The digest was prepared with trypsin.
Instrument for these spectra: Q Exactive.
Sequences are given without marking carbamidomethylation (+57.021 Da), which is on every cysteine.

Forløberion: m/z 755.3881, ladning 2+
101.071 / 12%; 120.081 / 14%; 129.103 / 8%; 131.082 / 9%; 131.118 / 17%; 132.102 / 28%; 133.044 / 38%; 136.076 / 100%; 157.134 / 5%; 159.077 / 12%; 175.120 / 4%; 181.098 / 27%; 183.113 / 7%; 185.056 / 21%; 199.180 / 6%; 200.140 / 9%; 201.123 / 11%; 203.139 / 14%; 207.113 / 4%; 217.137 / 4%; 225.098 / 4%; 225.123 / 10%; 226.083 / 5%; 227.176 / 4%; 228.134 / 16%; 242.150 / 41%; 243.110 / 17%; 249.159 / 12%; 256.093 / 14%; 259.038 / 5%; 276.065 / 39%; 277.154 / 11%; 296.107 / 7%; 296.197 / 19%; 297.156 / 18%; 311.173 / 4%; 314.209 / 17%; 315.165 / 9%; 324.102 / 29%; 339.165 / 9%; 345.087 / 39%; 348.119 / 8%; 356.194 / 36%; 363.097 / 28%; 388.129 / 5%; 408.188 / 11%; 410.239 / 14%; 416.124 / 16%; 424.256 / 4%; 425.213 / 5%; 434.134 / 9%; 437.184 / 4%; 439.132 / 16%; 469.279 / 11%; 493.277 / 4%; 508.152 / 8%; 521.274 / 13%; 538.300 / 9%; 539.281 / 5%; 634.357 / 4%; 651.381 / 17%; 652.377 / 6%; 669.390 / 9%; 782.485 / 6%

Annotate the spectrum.
y1 +L at 132.10, y2 +A at 203.14, b2 +LQ at 242.15, b3 +N at 356.19, b4 +L at 469.28, b6 +SL at 669.39, b7 +L at 782.49, b2-NH3 at 225.12, b3-NH3 at 339.17, b5-H2O at 538.30, b5-NH3 at 539.28, b6-H2O at 651.38, int LSL-H2O at 296.20, int NLS-H2O at 297.16, int LSL at 314.21, int NLS at 315.17, int CDS-H2O at 345.09, int CDS at 363.10, int CDSA at 434.13, int LYC at 437.18, int YCD at 439.13, Q immonium at 101.07, C(cam) immonium at 133.04, Y immonium at 136.08

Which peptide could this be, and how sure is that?
1. LQNLSLLYCDSAL	near certain, 99%

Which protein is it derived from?
beta-N-acetylhexosaminidase (FUT82_07365, A0A0B7GSA8, Treponema phagedenis), residues 507 to 519.

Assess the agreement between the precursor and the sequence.
m/z calculated: 755.3845. Resulting error: +4.7 ppm.

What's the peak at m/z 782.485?
That peak, m/z 782.485, is b7: the first 7 residues (LQNLSLL), charge 1+.